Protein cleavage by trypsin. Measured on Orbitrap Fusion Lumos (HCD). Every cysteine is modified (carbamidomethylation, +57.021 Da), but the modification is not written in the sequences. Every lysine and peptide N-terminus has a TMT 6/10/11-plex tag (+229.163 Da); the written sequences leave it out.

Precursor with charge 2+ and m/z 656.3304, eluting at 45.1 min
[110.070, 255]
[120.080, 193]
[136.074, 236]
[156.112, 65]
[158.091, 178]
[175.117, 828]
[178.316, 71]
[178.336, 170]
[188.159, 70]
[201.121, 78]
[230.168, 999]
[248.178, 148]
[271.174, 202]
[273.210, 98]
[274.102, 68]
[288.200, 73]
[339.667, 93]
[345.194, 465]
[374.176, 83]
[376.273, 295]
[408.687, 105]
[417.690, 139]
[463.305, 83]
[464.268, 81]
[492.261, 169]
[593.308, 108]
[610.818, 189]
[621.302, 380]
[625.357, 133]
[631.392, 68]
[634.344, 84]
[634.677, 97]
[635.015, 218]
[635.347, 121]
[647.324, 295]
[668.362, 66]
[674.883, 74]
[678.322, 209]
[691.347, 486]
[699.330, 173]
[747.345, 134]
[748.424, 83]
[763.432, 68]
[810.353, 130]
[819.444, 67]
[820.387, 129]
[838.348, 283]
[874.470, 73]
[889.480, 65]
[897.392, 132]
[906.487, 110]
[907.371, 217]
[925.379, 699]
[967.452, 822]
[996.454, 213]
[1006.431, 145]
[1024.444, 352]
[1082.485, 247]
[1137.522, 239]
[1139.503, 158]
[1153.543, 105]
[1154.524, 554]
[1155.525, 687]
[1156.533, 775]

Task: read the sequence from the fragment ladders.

Given a precursor m/z of 656.3304 and a charge of 2+, the neutral mass equals 1310.646 Da.

y-ion ladder, read starting at the C-terminus, from H2O plus a proton (19.018):
y1 175.117: +156.099 = R
y2 288.200: +113.083 = L/I
y? 691.347: +403.147 = a gap (residues unknown)
y? 820.387: +129.040 = E
y? 967.452: +147.065 = F
Delta mass, final y ion to intact peptide (MH+): 344.20 = D with the terminal +229.16

We read the b series from the N-terminus, starting from a proton (1.007):
b1 345.194: +344.187 = D with the terminal +229.16
b2 492.261: +147.067 = F
b3 621.302: +129.041 = E
b4 678.322: +57.020 = G
b5 838.348: +160.026 = C(+57.02)
b6 925.379: +87.031 = S
b7 1024.444: +99.065 = V
b8 1137.522: +113.078 = L/I
Last b ion to MH+ minus water: 156.12 = R

We match the spectrum to DFEGCSVLR, calculated mass 1310.649 Da. The ladders do not distinguish L from I.

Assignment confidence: confident
Labelled peaks:
* 120.080 = Imm-F
* 158.091 = y1-NH3
* 175.117 = y1
* 230.168 = intact tag
* 271.174 = y2-NH3
* 288.200 = y2
* 345.194 = b1
* 464.268 = a2
* 492.261 = b2
* 593.308 = a3
* 621.302 = b3
* 647.324 = p-H2O++
* 678.322 = b4
* 691.347 = y6
* 810.353 = a5
* 820.387 = y7
* 838.348 = b5
* 897.392 = a6
* 907.371 = b6-H2O
* 925.379 = b6
* 967.452 = y8
* 996.454 = a7
* 1006.431 = b7-H2O
* 1024.444 = b7
* 1137.522 = b8